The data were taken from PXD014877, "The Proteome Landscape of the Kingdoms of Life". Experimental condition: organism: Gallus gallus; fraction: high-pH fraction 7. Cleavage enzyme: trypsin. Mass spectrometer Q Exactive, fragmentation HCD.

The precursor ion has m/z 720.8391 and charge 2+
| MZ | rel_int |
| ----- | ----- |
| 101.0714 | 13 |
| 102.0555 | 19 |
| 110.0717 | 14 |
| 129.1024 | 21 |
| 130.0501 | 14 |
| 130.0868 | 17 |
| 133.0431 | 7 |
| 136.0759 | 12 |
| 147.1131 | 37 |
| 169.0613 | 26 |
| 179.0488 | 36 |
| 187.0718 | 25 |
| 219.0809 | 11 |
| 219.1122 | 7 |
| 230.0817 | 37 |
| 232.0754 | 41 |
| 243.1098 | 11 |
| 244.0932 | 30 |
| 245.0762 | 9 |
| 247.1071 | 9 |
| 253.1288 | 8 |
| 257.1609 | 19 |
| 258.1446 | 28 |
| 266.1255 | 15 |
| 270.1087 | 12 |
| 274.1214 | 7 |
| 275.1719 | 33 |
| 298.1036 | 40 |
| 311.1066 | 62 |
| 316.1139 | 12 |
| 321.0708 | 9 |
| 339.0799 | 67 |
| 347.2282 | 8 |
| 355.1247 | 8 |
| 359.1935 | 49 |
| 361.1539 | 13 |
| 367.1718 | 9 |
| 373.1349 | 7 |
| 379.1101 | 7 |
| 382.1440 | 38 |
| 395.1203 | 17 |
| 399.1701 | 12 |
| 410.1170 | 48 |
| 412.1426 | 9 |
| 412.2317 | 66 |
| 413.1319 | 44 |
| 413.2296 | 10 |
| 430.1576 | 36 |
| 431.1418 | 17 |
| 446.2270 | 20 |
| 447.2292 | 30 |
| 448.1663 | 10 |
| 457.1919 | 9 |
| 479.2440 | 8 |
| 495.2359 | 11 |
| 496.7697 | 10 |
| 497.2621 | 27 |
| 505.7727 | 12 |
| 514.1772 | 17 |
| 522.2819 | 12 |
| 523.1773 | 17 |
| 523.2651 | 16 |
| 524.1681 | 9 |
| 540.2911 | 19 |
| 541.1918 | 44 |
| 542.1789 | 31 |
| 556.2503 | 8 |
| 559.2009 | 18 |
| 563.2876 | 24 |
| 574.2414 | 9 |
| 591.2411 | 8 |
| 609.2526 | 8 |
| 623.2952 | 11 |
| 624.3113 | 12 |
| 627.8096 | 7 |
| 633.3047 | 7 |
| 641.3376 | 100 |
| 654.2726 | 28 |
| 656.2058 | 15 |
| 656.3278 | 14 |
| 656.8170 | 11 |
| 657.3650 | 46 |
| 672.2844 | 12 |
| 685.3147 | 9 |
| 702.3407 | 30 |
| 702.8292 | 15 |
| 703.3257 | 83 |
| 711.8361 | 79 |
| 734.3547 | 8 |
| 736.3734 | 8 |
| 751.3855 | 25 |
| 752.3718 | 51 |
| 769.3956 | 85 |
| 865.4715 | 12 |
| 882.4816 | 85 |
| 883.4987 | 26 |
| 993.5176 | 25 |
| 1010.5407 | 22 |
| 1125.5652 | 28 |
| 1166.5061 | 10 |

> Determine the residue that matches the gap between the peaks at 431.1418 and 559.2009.
Taking the difference yields 128.0591, in agreement with glutamine (Q), residue mass 128.0586.

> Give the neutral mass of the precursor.
Computed: 1439.664 Da. Method: (m/z − 1.00728) × 2.

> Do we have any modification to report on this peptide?
Nope.

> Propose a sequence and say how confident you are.
EGEDQLQTQHQK, 0.99

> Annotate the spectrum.
immonium Q: 101.07
a1: 102.06
immonium H: 110.07
y1-H2O: 129.10
y1-NH3: 130.09
y1: 147.11
b2-H2O: 169.06
b2: 187.07
DQ internal: 244.09
ED internal: 245.08
y2-H2O: 257.16
y2-NH3: 258.14
QH internal: 266.13
y2: 275.17
b3-H2O: 298.10
b3: 316.11
EDQ-H2O internal: 355.12
TQH internal: 367.17
EDQ internal: 373.13
y3: 412.23
b4-H2O: 413.13
GEDQ internal: 430.16
b4: 431.14
QTQH internal: 495.24
y8-H2O++: 496.77
y8-NH3++: 497.26
y8++: 505.77
y4-H2O: 522.28
y4-NH3: 523.27
y4: 540.29
b5-H2O: 541.19
b5-NH3: 542.18
b5: 559.20
y9++: 563.29
y5-NH3: 624.31
y10++: 627.81
y5: 641.34
b6-H2O: 654.27
b6: 672.28
parent-H2O++: 711.84
y6-H2O: 751.39
y6-NH3: 752.37
y6: 769.40
y7: 882.48
y8-NH3: 993.52
y8: 1010.54
y9: 1125.57
b10: 1166.51

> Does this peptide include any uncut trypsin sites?
No, none.